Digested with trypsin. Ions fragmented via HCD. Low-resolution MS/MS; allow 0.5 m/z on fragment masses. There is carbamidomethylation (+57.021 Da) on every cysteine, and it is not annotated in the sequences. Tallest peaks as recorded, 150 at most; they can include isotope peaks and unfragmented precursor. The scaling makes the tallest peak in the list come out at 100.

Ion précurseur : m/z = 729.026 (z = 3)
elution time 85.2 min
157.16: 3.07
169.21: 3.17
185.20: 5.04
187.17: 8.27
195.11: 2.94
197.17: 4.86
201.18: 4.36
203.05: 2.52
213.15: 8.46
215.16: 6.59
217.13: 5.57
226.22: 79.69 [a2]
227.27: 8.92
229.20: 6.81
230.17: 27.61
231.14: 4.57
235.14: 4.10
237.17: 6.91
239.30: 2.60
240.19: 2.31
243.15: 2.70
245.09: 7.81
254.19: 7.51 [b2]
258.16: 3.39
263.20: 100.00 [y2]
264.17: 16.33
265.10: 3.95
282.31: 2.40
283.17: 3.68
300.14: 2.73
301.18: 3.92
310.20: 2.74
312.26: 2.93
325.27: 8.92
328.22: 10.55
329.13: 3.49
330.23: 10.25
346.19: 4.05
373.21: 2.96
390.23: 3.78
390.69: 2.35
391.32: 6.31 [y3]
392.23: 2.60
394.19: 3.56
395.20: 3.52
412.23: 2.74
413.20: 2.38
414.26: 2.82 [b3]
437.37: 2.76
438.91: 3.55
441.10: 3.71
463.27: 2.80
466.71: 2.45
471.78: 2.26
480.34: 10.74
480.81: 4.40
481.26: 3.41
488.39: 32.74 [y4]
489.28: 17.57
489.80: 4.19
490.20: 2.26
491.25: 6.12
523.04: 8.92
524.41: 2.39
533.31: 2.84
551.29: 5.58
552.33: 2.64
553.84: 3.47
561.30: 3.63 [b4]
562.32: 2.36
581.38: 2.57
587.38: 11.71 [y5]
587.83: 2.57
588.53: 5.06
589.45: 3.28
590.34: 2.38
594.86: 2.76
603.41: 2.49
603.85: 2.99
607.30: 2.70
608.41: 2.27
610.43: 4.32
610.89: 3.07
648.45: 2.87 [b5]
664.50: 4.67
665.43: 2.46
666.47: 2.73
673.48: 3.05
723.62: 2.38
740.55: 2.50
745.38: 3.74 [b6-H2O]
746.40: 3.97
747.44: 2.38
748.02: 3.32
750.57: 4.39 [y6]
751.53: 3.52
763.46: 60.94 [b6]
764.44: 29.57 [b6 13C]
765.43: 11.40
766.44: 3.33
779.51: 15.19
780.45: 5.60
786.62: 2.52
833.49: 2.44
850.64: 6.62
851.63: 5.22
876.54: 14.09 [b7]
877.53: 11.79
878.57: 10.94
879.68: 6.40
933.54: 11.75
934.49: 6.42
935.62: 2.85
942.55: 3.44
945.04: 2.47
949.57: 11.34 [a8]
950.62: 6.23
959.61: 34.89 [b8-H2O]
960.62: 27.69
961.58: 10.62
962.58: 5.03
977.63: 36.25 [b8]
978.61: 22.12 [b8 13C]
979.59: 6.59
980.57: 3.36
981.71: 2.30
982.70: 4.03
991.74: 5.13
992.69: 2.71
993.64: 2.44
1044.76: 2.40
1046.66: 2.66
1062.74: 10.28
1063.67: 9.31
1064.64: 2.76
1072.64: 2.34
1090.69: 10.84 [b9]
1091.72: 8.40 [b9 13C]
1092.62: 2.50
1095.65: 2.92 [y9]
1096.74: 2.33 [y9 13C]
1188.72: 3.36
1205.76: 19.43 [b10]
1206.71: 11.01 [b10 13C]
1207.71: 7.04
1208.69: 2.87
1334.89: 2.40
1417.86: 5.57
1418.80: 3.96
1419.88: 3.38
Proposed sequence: RPCFSDLTLDETYVPKPF (99%)
Matched intensity: 45%
Cleavages seen: 14 of 17
Precursor neutral mass: 2184.056 Da
Termini: one end was not made by the enzyme